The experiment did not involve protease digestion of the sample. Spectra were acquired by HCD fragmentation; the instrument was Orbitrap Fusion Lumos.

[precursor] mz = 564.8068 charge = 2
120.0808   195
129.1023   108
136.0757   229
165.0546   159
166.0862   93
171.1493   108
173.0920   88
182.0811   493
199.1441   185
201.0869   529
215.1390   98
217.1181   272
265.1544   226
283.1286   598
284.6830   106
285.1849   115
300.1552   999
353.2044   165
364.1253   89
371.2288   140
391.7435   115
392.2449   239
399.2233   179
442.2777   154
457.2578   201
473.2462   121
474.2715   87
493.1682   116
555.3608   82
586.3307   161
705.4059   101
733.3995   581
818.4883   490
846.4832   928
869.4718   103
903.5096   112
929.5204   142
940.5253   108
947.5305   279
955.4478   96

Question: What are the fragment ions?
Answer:
- y1, 182.0811
- y2, 283.1286
- y7, 940.5253
- b4, 473.2462
- b5, 586.3307
- b6, 733.3995
- b7, 846.4832
- b8, 947.5305
- b8++, 474.2715
- b8-H2O, 929.5204
- a6, 705.4059
- a7, 818.4883
- int(IT), 215.1390
- Imm-F, 120.0808
- Imm-Y, 136.0757

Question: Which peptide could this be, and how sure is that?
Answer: TSQRIFITY
Probability: 99%
Could also be: none in contention